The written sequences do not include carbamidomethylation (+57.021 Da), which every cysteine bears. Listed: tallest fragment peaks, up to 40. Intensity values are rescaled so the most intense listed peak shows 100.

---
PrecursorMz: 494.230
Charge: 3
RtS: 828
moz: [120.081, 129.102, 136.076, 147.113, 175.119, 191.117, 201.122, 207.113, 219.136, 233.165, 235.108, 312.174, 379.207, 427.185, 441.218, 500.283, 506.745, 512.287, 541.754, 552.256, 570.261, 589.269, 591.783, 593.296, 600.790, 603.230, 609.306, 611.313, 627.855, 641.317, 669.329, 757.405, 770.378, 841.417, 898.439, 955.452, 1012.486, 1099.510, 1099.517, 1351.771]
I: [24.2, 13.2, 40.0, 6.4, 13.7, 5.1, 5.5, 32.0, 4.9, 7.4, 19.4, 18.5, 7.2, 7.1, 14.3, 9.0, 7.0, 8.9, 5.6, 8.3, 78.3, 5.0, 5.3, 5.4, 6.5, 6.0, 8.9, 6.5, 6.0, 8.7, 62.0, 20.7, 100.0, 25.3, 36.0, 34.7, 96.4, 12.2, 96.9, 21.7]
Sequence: YAFSGGGATVEEHR - almost certain
Mods: none; Elemental formula: C64H93N19O22; Monoisotopic mass: 1479.6743 Da; Cleavages seen: 12 of 13; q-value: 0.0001; From protein: Tryptophan--tRNA ligase, cytoplasmic (CHLRE_12g522350v5, A8J5U1); Measured neutral mass: 1479.668 Da; Residues whose order the peaks leave open: Y1-A2
Peak identities:
175.119,y(1)
312.174,y(2)
441.218,y(3)
570.261,y(4)
669.329,y(5)
770.378,y(6)
841.417,y(7)
898.439,y(8)
955.452,y(9)
1012.486,y(10)
506.745,y(10)(2+)
1099.510,y(11)
235.108,b(2)
552.256,y(4)-18
541.754,y(11)-17(2+)
207.113,a(2)
201.122,int TV
120.081,imm F
136.076,imm Y

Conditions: The specimen is from Chlamydomonas reinhardtii. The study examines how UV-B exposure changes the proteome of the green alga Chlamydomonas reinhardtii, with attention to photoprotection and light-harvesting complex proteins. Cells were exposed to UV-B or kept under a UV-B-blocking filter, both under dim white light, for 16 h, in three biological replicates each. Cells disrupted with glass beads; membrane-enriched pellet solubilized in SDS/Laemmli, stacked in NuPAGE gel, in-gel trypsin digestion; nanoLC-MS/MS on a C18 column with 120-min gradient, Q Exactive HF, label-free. Peptides were generated by digestion with trypsin. Mass spectrometer: Q Exactive HF.